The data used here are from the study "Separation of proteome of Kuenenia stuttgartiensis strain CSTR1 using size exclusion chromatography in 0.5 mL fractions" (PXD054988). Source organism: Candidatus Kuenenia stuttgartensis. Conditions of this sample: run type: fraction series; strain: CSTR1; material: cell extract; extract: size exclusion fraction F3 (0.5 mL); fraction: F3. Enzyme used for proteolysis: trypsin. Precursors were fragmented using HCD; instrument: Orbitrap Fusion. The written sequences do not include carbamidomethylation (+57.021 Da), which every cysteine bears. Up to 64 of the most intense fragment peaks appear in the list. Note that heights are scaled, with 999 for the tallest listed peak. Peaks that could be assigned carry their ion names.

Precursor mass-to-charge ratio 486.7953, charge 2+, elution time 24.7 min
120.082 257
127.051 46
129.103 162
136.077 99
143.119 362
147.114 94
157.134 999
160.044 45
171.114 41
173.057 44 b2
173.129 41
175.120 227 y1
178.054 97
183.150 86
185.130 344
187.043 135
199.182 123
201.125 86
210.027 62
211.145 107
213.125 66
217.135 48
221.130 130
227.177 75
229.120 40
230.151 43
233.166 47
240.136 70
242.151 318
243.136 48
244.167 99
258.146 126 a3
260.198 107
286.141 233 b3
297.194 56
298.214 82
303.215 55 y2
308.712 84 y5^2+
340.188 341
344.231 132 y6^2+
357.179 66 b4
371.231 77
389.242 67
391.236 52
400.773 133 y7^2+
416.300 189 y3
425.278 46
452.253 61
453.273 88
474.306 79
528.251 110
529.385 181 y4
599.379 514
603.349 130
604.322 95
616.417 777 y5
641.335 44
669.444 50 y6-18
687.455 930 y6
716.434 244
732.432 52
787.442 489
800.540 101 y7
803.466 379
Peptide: GDIASIIKR
Confidence: near certain
Modifications: none | Molecular formula: C42H77N13O13 | Calculated monoisotopic mass: 971.5764 Da | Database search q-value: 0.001 | Source protein: ATP synthase subunit alpha (atpA, Q1Q3H2) | Protein's organism: Kuenenia stuttgartiensis | Measured neutral mass: 971.576 Da | Specificity: one end was not made by the enzyme | Order not fixed by the main ion series: G1-D2